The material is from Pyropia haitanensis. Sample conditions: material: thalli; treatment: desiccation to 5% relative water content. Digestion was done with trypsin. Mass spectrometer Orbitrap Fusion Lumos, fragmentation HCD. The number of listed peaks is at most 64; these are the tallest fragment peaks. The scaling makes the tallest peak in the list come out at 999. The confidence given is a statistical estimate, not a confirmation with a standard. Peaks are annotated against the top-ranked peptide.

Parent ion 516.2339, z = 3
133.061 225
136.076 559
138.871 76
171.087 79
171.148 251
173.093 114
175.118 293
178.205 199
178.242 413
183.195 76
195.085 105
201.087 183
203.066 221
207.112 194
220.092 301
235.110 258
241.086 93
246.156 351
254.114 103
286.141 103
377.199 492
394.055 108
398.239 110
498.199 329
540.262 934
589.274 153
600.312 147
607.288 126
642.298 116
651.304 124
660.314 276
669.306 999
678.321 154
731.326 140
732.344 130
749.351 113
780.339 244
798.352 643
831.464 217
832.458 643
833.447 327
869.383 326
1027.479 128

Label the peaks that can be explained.
y1 +R at 175.118, y2 +A at 246.156, y3 +M at 377.199, y4 +Y at 540.262, y5 +E at 669.306, y6 +E at 798.352, y7 +A at 869.383, b2 +YA at 235.110, b7 at 678.321, b8 +A at 749.351, y5-H2O at 651.304, y6-H2O at 780.339, b6-H2O at 589.274, b7-H2O at 660.314, b8-H2O at 731.326, a2 at 207.112, internal-AT at 173.093, internal-AE at 201.087, internal-TPS at 286.141, imm Y at 136.076

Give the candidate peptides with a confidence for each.
  YATPSSAAEEYMAR: confident

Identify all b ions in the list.
b2, b7 and b8.

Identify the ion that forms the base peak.
m/z 669.306 corresponds to y5, i.e. the last 5 residues (EYMAR), charge 1+.

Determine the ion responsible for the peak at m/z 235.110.
m/z 235.110 is assigned as b2, that is, the first 2 residues (YA), charge 1+.